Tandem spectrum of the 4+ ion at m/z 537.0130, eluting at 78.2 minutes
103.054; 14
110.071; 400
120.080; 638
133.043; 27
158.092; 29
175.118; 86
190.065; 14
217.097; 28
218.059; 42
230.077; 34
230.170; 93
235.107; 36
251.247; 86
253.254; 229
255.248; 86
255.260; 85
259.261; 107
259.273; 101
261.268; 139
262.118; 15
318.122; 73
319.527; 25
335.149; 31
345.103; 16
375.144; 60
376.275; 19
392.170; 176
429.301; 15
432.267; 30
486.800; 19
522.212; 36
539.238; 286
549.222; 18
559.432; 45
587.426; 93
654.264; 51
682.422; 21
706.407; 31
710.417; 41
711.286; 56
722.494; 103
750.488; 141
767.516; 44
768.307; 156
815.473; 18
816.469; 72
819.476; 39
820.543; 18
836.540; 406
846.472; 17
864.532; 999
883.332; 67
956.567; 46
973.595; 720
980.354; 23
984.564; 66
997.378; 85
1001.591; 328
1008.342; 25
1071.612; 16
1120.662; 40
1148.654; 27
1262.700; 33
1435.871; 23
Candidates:
1. [TMT6plex]-K[TMT6plex]YNHFNDGGDFGC[Carbamidomethyl]R, 99%
Chemical formula: C88[13C]8H139N25[15N]2O27S; Theoretical neutral mass: 2144.0264 Da; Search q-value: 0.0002; Organism: Mytilus galloprovincialis; Precursor neutral mass: 2144.023 Da; Residues the ladder does not order: none
Peak labels: 110.071 H immonium, 120.080 F immonium, 133.043 C(cam) immonium, 158.092 y1-NH3, 175.118 y1, 190.065 GC[Carbamidomethyl]-CO internal, 218.059 GC[Carbamidomethyl] internal, 230.077 ND internal, 230.170 cleaved tag, 262.118 FN internal, 318.122 y2-NH3, 335.149 y2, 345.103 DGGD internal, 375.144 y3-NH3, 392.170 y3, 522.212 y4-NH3, 539.238 y4, 559.432 a1, 587.426 b1, 654.264 y5, 711.286 y6, 722.494 a2, 750.488 b2, 768.307 y7, 836.540 a3, 864.532 b3, 883.332 y8, 973.595 a4, 980.354 y9-NH3, 984.564 b4-NH3, 997.378 y9, 1001.591 b4, 1120.662 a5, 1148.654 b5, 1262.700 b6

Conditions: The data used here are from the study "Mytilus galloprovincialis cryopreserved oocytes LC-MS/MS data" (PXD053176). Taxonomy: Mytilus galloprovincialis. Recorded for this sample: material: oocytes; multiplexed conditions: seawater control, DMSO 1.5 M, ethylene glycol 1.5 M, each cryoprotectant with flash freezing or monitored slow freezing; fraction: 5. Enzymatic digestion was performed using trypsin. The instrument was LTQ Orbitrap Elite.